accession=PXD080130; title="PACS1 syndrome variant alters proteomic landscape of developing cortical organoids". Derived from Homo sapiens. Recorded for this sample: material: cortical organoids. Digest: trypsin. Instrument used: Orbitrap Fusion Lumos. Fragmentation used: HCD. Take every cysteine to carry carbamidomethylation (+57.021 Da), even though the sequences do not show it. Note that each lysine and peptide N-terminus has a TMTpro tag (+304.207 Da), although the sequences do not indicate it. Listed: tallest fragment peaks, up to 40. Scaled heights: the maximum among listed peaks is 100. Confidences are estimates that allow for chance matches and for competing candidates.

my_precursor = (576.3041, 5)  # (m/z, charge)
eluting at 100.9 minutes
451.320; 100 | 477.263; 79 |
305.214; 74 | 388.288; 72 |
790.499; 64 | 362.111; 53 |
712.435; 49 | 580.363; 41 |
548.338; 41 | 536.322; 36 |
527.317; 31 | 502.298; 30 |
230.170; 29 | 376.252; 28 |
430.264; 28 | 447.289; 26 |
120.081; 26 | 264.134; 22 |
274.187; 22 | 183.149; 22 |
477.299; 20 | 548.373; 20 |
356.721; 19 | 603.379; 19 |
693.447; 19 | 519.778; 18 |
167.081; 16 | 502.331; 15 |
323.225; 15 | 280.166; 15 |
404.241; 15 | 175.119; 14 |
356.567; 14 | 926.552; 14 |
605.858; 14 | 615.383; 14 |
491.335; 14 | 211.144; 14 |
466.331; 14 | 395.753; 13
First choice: AAFS[Phospho]KDES[Phospho]KEPIVEVR
Certainty: 0.99
Mods: phosphorylation on S4 and phosphorylation on S8
Molecular formula: C103[13C]21H206N24[15N]6O42P2
Calculated monoisotopic mass: 2876.4908 Da
Precursor error: -2.3 ppm
Share of listed intensity explained: 30%
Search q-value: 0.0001
Species: Homo sapiens
Neutral mass: 2876.484 Da
What each peak is:
y1 175.119
y2 274.187
y4 502.298
y5 615.383
y6 712.435
y6++ 356.721
b1 376.252
b2 447.289
b5-H3PO4++ 548.338
b6-H3PO4++ 605.858
F immonium 120.081
intact tag 305.214